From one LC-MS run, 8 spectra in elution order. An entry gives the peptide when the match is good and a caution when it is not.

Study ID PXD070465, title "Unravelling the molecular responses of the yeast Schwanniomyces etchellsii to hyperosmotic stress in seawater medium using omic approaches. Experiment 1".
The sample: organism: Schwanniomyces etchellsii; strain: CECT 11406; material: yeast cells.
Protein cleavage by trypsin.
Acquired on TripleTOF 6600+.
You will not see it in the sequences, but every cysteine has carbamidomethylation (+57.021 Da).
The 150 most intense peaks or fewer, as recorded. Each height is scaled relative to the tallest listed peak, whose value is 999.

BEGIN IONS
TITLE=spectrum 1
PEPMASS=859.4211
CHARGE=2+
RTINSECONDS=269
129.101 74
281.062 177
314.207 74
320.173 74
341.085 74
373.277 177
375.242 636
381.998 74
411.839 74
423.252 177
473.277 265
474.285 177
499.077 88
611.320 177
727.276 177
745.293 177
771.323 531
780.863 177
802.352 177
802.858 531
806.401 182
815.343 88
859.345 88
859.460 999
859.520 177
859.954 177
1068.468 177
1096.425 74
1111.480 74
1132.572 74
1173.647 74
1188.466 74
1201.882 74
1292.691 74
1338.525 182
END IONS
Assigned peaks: none made
Leading candidate: unidentified

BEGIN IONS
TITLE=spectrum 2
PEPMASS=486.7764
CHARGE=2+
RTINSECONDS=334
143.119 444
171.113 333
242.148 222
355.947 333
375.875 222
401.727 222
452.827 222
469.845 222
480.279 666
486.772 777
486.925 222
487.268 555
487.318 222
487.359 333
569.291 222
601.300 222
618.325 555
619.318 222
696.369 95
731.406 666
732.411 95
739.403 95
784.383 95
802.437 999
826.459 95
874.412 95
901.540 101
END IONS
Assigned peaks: 802.437 is y7, 731.406 is y6, 618.325 is y5, 143.119 is a2, 171.113 is b2, 242.148 is b3, 401.727 is y7 2+, 601.300 is y5-NH3, 732.411 is y6 13C, 739.403 is b7
Leading candidate: AVALQQQSK
Match probability: 80%
Alternatives: none close

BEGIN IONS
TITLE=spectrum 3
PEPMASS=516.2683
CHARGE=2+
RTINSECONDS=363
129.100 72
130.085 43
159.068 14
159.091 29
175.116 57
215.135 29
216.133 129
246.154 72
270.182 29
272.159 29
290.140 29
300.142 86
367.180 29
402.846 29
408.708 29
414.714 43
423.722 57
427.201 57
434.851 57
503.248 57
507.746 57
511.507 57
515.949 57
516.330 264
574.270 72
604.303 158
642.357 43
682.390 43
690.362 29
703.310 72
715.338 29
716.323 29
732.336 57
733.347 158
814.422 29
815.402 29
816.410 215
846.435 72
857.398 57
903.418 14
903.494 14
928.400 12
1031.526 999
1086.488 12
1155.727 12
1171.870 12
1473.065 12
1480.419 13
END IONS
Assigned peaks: 1031.526 is prec, 816.410 is y6, 216.133 is b2, 574.270 is y4, 703.310 is y5, 175.116 is y1, 427.201 is y3, 507.746 is prec-NH3 2+, 857.398 is b7, 290.140 is y2, 408.708 is y6 2+
Leading candidate: SKLEFHDR
Match probability: 90%
Alternatives: none close
Error: +2.4 ppm

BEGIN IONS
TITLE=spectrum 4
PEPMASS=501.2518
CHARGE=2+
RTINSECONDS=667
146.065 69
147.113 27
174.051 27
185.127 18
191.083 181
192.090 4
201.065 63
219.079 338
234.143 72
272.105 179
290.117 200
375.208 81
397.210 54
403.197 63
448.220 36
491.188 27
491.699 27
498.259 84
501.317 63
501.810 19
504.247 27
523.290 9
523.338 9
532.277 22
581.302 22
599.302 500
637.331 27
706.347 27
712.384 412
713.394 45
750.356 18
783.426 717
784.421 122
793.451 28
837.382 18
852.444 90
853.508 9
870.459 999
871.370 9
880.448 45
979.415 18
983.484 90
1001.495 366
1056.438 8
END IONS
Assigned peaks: 870.459 is y8, 783.426 is y7, 712.384 is y6, 1001.495 is prec, 219.079 is b2, 290.117 is b3, 191.083 is a2, 272.105 is b3-H2O, 852.444 is y8-H2O, 147.113 is y1, 837.382 is b8-H2O
Leading candidate: MSAEPEIPK
Match probability: 75%
Alternatives: none close

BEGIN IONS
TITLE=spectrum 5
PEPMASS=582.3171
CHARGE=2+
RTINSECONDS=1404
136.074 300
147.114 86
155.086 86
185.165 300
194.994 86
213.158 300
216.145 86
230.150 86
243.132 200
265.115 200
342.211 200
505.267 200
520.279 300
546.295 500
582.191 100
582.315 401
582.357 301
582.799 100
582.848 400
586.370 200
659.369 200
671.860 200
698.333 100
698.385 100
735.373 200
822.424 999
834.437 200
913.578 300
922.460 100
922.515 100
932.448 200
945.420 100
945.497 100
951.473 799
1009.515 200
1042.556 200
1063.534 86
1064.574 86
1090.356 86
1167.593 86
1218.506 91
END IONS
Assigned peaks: 822.424 is y6, 951.473 is y7, 546.295 is y4, 582.315 is prec 2+, 136.074 is immonium Y, 185.165 is a2, 213.158 is b2, 243.132 is LE internal, 505.267 is b4, 659.369 is y5, 1064.574 is y8
Leading candidate: VLEYILEER
Match probability: 85%
Alternatives: none close
Error: -3.2 ppm

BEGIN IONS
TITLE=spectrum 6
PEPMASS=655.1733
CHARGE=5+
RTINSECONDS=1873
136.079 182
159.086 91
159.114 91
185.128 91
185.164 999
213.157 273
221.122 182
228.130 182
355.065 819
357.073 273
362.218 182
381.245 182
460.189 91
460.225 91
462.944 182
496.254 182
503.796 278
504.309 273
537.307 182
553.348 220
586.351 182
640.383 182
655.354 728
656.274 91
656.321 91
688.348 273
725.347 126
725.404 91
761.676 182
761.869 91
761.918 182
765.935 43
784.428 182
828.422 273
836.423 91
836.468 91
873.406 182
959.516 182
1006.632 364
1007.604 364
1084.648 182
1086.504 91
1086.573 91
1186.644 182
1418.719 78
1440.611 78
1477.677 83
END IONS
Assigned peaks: 185.164 is a2, 1006.632 is y9, 213.157 is b2, 688.348 is PAHRPE internal, 553.348 is y4, 136.079 is immonium Y, 640.383 is y5
Leading candidate: LVQSVYEYSPAHRPELVALIPAVVSHLKR
Match probability: 60%
Alternatives: none close

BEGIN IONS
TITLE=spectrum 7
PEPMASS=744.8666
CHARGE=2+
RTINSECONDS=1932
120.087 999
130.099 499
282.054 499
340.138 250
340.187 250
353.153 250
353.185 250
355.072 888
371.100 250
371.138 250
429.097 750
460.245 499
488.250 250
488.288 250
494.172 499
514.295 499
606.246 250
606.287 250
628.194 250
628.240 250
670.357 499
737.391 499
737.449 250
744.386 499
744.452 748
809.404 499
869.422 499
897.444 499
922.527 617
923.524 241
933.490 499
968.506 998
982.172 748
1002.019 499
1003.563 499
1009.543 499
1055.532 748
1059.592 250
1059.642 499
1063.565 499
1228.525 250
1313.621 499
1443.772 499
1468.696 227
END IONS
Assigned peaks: 968.506 is y7, 1055.532 is y8, 869.422 is y6, 1313.621 is y10-NH3
Leading candidate: GTQFSVFTPWYR
Match probability: 65%
Alternatives: none close

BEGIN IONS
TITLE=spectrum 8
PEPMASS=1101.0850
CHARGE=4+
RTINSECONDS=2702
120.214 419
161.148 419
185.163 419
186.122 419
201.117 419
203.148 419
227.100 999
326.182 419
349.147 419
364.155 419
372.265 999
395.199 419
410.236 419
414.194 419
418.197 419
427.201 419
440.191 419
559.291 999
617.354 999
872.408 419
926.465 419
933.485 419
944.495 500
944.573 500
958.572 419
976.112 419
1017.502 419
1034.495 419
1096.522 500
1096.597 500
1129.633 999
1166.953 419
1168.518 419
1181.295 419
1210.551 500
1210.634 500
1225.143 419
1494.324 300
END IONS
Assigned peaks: 372.265 is y3, 559.291 is b5, 617.354 is y5, 1129.633 is y10, 1096.597 is prec-H2O 4+, 349.147 is b3, 1181.295 is y32 3+
Leading candidate: SFNLPTSITPEDLPEVPILFGHQGLNNDIISVVVQNMKPK
Match probability: 60%
Alternatives: none close